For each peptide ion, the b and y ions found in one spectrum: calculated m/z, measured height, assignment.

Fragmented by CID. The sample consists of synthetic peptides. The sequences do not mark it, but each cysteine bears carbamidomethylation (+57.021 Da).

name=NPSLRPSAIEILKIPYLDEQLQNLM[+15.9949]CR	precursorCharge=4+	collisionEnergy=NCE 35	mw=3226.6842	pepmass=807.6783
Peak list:
(1373.760 : 100)[b(24)²⁺] (1317.219 : 300)[b(23)²⁺]
(1291.737 : 500)[b(12)] (1260.197 : 900)[b(22)²⁺]
(1196.168 : 2700)[b(21)²⁺] (1178.653 : 500)[b(11)]
(1146.590 : 300)[y(18)²⁺] (1139.626 : 7100)[b(20)²⁺]
(1082.069 : 500)[y(17)²⁺] (1078.513 : 500)[y(8)]
(1075.596 : 3301)[b(19)²⁺] (1065.569 : 600)[b(10)]
(1038.554 : 200)[y(26)³⁺] (1025.527 : 500)[y(16)²⁺]
(1011.075 : 5000)[b(18)²⁺] (1006.203 : 400)[y(25)³⁺]
(977.193 : 100)[y(24)³⁺] (965.188 : 4199)[b(25)³⁺]
(953.562 : 4600)[b(17)²⁺] (950.455 : 2200)[y(7)]
(939.498 : 400)[y(23)³⁺] (936.526 : 900)[b(9)]
(916.176 : 8198)[b(24)³⁺] (904.937 : 200)[y(14)²⁺]
(897.020 : 3000)[b(16)²⁺] (887.464 : 500)[y(22)³⁺]
(878.481 : 3401)[b(23)³⁺] (855.113 : 100)[y(21)³⁺]
(848.395 : 600)[y(13)²⁺] (840.467 : 1400)[b(22)³⁺]
(837.371 : 6401)[y(6)] (823.442 : 300)[b(8)]
(815.488 : 500)[b(15)²⁺] (797.781 : 6699)[b(21)³⁺]
(766.962 : 10000)[b(14)²⁺] (764.729 : 400)[y(18)³⁺]
(760.086 : 3601)[b(20)³⁺] (752.405 : 400)[b(7)]
(721.715 : 600)[y(17)³⁺] (718.337 : 900)[y(11)²⁺]
(717.400 : 3701)[b(19)³⁺] (710.420 : 4399)[b(13)²⁺]
(709.312 : 7300)[y(5)] (674.386 : 1300)[b(18)³⁺]
(665.373 : 300)[b(6)] (661.795 : 600)[y(10)²⁺]
(646.372 : 2600)[b(12)²⁺] (636.044 : 400)[b(17)³⁺]
(604.282 : 400)[y(9)²⁺] (598.349 : 400)[b(16)³⁺]
(595.269 : 4800)[y(4)] (589.830 : 2400)[b(11)²⁺]
(539.760 : 300)[y(8)²⁺] (533.288 : 1300)[b(10)²⁺]
(511.643 : 200)[b(14)³⁺] (482.185 : 4399)[y(3)]
(475.731 : 900)[y(7)²⁺] (468.767 : 300)[b(9)²⁺]
(419.189 : 700)[y(6)²⁺] (412.219 : 200)[b(4)]
(355.160 : 300)[y(5)²⁺] (335.150 : 1801)[y(2)]
(284.664 : 200)[b(5)²⁺]

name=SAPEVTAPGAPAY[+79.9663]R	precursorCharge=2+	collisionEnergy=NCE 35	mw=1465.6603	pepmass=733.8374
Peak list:
(1292.556 : 100)[b(13)] (1082.503 : 200)[y(10)]
(983.435 : 1700)[y(9)] (882.387 : 1899)[y(8)]
(881.436 : 1400)[b(10)] (811.350 : 10000)[y(7)]
(810.399 : 200)[b(9)] (753.378 : 100)[b(8)]
(714.297 : 600)[y(6)] (690.321 : 300)[y(13)²⁺]
(657.276 : 1200)[y(5)] (656.325 : 3501)[b(7)]
(654.803 : 7402)[y(12)²⁺] (606.276 : 200)[y(11)²⁺]
(586.238 : 2600)[y(4)] (585.288 : 700)[b(6)]
(541.755 : 100)[y(10)²⁺] (489.186 : 100)[y(3)]
(484.240 : 600)[b(5)] (418.149 : 100)[y(2)]
(385.172 : 100)[b(4)]

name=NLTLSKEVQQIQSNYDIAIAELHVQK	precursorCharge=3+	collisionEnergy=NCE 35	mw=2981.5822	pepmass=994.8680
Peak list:
(1861.929 : 513)[b(16)] (1841.976 : 769)[y(16)]
(1746.902 : 256)[b(15)] (1728.891 : 1282)[y(15)]
(1600.833 : 2051)[y(14)] (1583.839 : 1025)[b(14)]
(1513.801 : 1282)[y(13)] (1469.796 : 769)[b(13)]
(1434.777 : 769)[y(25)²⁺] (1418.746 : 3333)[b(25)²⁺]
(1399.758 : 2563)[y(12)] (1382.764 : 2820)[b(12)]
(1378.235 : 1538)[y(24)²⁺] (1354.716 : 4871)[b(24)²⁺]
(1327.711 : 2051)[y(23)²⁺] (1305.182 : 2307)[b(23)²⁺]
(1271.169 : 1794)[y(22)²⁺] (1254.705 : 4871)[b(11)]
(1236.695 : 4358)[y(11)] (1227.653 : 2563)[y(21)²⁺]
(1163.605 : 2051)[y(20)²⁺] (1141.621 : 3333)[b(10)]
(1121.668 : 2563)[y(10)] (1115.589 : 1538)[b(20)²⁺]
(1099.084 : 513)[y(19)²⁺] (1080.071 : 1538)[b(19)²⁺]
(1049.550 : 1025)[y(18)²⁺] (1023.529 : 1794)[b(18)²⁺]
(1013.563 : 3076)[b(9)] (1008.584 : 5640)[y(9)]
(985.521 : 10000)[y(17)²⁺] (937.547 : 8203)[y(8)]
(931.468 : 4871)[b(16)²⁺] (921.491 : 3589)[y(16)²⁺]
(885.504 : 4102)[b(8)] (873.955 : 2820)[b(15)²⁺]
(864.949 : 3333)[y(15)²⁺] (824.462 : 8462)[y(7)]
(800.920 : 1794)[y(14)²⁺] (792.423 : 2820)[b(14)²⁺]
(786.436 : 1538)[b(7)] (757.404 : 769)[y(13)²⁺]
(753.425 : 2820)[y(6)] (735.402 : 1794)[b(13)²⁺]
(700.383 : 2820)[y(12)²⁺] (691.886 : 1538)[b(12)²⁺]
(657.393 : 1538)[b(6)] (627.856 : 1025)[b(11)²⁺]
(624.383 : 2051)[y(5)] (618.851 : 2820)[y(11)²⁺]
(571.314 : 2051)[b(10)²⁺] (561.338 : 513)[y(10)²⁺]
(529.298 : 1025)[b(5)] (511.299 : 3589)[y(4)]
(507.285 : 1794)[b(9)²⁺] (504.795 : 1282)[y(9)²⁺]
(469.277 : 513)[y(8)²⁺] (443.256 : 1538)[b(8)²⁺]
(442.266 : 769)[b(4)] (412.735 : 513)[y(7)²⁺]
(393.721 : 513)[b(7)²⁺] (377.216 : 513)[y(6)²⁺]
(374.240 : 1025)[y(3)] (329.182 : 513)[b(3)]
(312.695 : 513)[y(5)²⁺]

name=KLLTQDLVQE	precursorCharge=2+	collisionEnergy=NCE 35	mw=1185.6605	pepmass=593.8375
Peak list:
(1039.615 : 2100)[b(9)] (945.489 : 200)[y(8)]
(911.556 : 10000)[b(8)] (832.405 : 1100)[y(7)]
(812.488 : 2200)[b(7)] (731.357 : 300)[y(6)]
(699.404 : 400)[b(6)] (603.298 : 200)[y(5)]
(584.377 : 1899)[b(5)] (520.311 : 3899)[b(9)²⁺]
(488.271 : 200)[y(4)] (456.318 : 1600)[b(4)]
(406.747 : 100)[b(7)²⁺] (375.187 : 600)[y(3)]
(355.270 : 1000)[b(3)] (276.119 : 2100)[y(2)]
(242.186 : 100)[b(2)]

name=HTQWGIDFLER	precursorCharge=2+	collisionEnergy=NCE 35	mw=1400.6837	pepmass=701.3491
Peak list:
(1264.632 : 3635)[y(10)] (1227.579 : 909)[b(10)]
(1163.584 : 10000)[y(9)] (1035.526 : 10000)[y(8)]
(849.446 : 8184)[y(7)] (838.384 : 5454)[b(7)]
(792.425 : 909)[y(6)] (723.357 : 909)[b(6)]
(679.341 : 3635)[y(5)] (564.314 : 10000)[y(4)]
(553.252 : 1818)[b(4)] (305.640 : 1818)[b(5)²⁺]
(239.114 : 3635)[b(2)]

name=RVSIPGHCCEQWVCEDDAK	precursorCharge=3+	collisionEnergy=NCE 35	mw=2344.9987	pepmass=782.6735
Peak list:
(1599.587 : 555)[y(12)] (1439.557 : 555)[y(11)]
(1279.526 : 833)[y(10)] (1196.530 : 833)[b(10)]
(1150.483 : 1389)[y(9)] (1100.454 : 1945)[b(18)²⁺]
(1095.456 : 833)[y(18)²⁺] (1067.487 : 555)[b(9)]
(1064.935 : 10000)[b(17)²⁺] (1045.922 : 1111)[y(17)²⁺]
(1022.425 : 3333)[y(8)] (1007.422 : 3611)[b(16)²⁺]
(1002.406 : 555)[y(16)²⁺] (949.908 : 1666)[b(15)²⁺]
(945.864 : 5278)[y(15)²⁺] (907.457 : 1666)[b(8)]
(897.337 : 555)[y(14)²⁺] (885.387 : 2500)[b(14)²⁺]
(868.827 : 2222)[y(13)²⁺] (836.345 : 4167)[y(7)]
(805.372 : 3889)[b(13)²⁺] (800.297 : 1389)[y(12)²⁺]
(755.838 : 7778)[b(12)²⁺] (747.426 : 10000)[b(7)]
(737.277 : 6665)[y(6)] (720.282 : 2778)[y(11)²⁺]
(662.798 : 6665)[b(11)²⁺] (640.267 : 555)[y(10)²⁺]
(610.367 : 2778)[b(6)] (598.769 : 2500)[b(10)²⁺]
(577.246 : 1389)[y(5)] (575.745 : 1111)[y(9)²⁺]
(553.346 : 833)[b(5)] (534.247 : 1111)[b(9)²⁺]
(511.716 : 555)[y(8)²⁺] (456.293 : 3333)[b(4)]
(454.232 : 1389)[b(8)²⁺] (448.204 : 1111)[y(4)]
(418.676 : 555)[y(7)²⁺] (374.217 : 1111)[b(7)²⁺]
(343.209 : 833)[b(3)] (333.177 : 1111)[y(3)]
(289.127 : 278)[y(5)²⁺] (256.177 : 555)[b(2)]

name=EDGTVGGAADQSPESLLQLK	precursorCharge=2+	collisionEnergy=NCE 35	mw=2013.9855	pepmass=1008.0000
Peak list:
(1868.887 : 400)[b(19)] (1770.923 : 100)[y(18)]
(1755.803 : 1600)[b(18)] (1627.745 : 1200)[b(17)]
(1612.854 : 1000)[y(16)] (1514.661 : 2000)[b(16)]
(1513.786 : 10000)[y(15)] (1456.764 : 2800)[y(14)]
(1401.576 : 500)[b(15)] (1399.743 : 1500)[y(13)]
(1328.706 : 5801)[y(12)] (1314.544 : 1400)[b(14)]
(1257.668 : 7998)[y(11)] (1185.502 : 300)[b(13)]
(1142.642 : 4299)[y(10)] (1088.449 : 2600)[b(12)]
(1014.583 : 3201)[y(9)] (1001.417 : 100)[b(11)]
(943.479 : 1500)[y(19)²⁺] (927.551 : 7900)[y(8)]
(885.965 : 2300)[y(18)²⁺] (873.358 : 3000)[b(10)]
(857.455 : 1700)[y(17)²⁺] (830.498 : 1000)[y(7)]
(806.931 : 2300)[y(16)²⁺] (758.332 : 1100)[b(9)]
(757.396 : 1600)[y(15)²⁺] (728.886 : 300)[y(14)²⁺]
(701.456 : 2500)[y(6)] (687.294 : 300)[b(8)]
(629.338 : 400)[y(11)²⁺] (616.257 : 400)[b(7)]
(614.424 : 1200)[y(5)] (571.824 : 400)[y(10)²⁺]
(559.236 : 500)[b(6)] (502.214 : 600)[b(5)]
(501.340 : 1600)[y(4)] (403.146 : 500)[b(4)]
(388.255 : 200)[y(3)]

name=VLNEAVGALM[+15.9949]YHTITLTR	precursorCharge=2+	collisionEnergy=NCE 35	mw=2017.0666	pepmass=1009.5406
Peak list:
(1843.962 : 800)[b(17)] (1742.915 : 700)[b(16)]
(1691.879 : 100)[y(15)] (1629.830 : 600)[b(15)]
(1562.836 : 700)[y(14)] (1528.783 : 2200)[b(14)]
(1491.799 : 2500)[y(13)] (1415.699 : 1400)[b(13)]
(1392.730 : 10000)[y(12)] (1335.709 : 2200)[y(11)]
(1314.651 : 1600)[b(12)] (1264.672 : 5000)[y(10)]
(1177.592 : 500)[b(11)] (1151.588 : 3999)[y(9)]
(1014.529 : 300)[b(10)] (1004.552 : 600)[y(8)]
(960.006 : 1300)[y(17)²⁺] (922.485 : 500)[b(17)²⁺]
(903.464 : 2200)[y(16)²⁺] (871.961 : 1000)[b(16)²⁺]
(867.493 : 1000)[b(9)] (846.443 : 1000)[y(15)²⁺]
(841.489 : 3899)[y(7)] (815.419 : 300)[b(15)²⁺]
(781.922 : 1200)[y(14)²⁺] (764.895 : 300)[b(14)²⁺]
(754.409 : 1200)[b(8)] (746.403 : 1100)[y(13)²⁺]
(708.353 : 300)[b(13)²⁺] (704.430 : 2800)[y(6)]
(696.869 : 800)[y(12)²⁺] (683.372 : 400)[b(7)]
(668.358 : 400)[y(11)²⁺] (632.840 : 200)[y(10)²⁺]
(626.351 : 1000)[b(6)] (603.382 : 1500)[y(5)]
(576.298 : 200)[y(9)²⁺] (527.282 : 1000)[b(5)]
(490.298 : 3201)[y(4)] (456.245 : 300)[b(4)]
(389.251 : 500)[y(3)] (327.203 : 200)[b(3)]

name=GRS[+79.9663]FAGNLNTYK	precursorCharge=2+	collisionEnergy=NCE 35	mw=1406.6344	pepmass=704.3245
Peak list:
(1261.536 : 2400)[b(11)] (1194.519 : 1700)[y(10)]
(1098.473 : 1100)[b(10)] (1027.521 : 7202)[y(9)]
(997.425 : 3301)[b(9)] (883.382 : 3601)[b(8)]
(880.452 : 5601)[y(8)] (809.415 : 7500)[y(7)]
(770.298 : 2400)[b(7)] (752.394 : 2300)[y(6)]
(675.814 : 3301)[y(11)²⁺] (638.351 : 10000)[y(5)]
(631.272 : 600)[b(11)²⁺] (599.234 : 5898)[b(5)]
(597.763 : 600)[y(10)²⁺] (549.740 : 1000)[b(10)²⁺]
(528.197 : 200)[b(4)] (525.267 : 4900)[y(4)]
(514.264 : 300)[y(9)²⁺] (499.216 : 400)[b(9)²⁺]
(442.195 : 500)[b(8)²⁺] (440.730 : 200)[y(8)²⁺]
(411.224 : 3601)[y(3)] (385.653 : 200)[b(7)²⁺]
(381.128 : 2300)[b(3)] (376.701 : 100)[y(6)²⁺]
(328.631 : 300)[b(6)²⁺] (310.176 : 3201)[y(2)]
(214.130 : 700)[b(2)]

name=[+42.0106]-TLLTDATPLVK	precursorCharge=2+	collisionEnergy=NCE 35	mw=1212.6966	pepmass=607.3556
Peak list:
(1067.598 : 2500)[b(10)] (968.530 : 300)[b(9)]
(957.562 : 700)[y(9)] (844.477 : 6099)[y(8)]
(758.393 : 8599)[b(7)] (743.430 : 4299)[y(7)]
(657.345 : 3601)[b(6)] (628.403 : 2200)[y(6)]
(586.308 : 1500)[b(5)] (557.366 : 3601)[y(5)]
(535.826 : 700)[y(10)²⁺] (479.284 : 700)[y(9)²⁺]
(471.281 : 6099)[b(4)] (456.318 : 10000)[y(4)]
(372.219 : 200)[y(7)²⁺] (370.234 : 3000)[b(3)]
(359.265 : 100)[y(3)] (314.705 : 200)[y(6)²⁺]
(257.150 : 800)[b(2)] (246.181 : 200)[y(2)]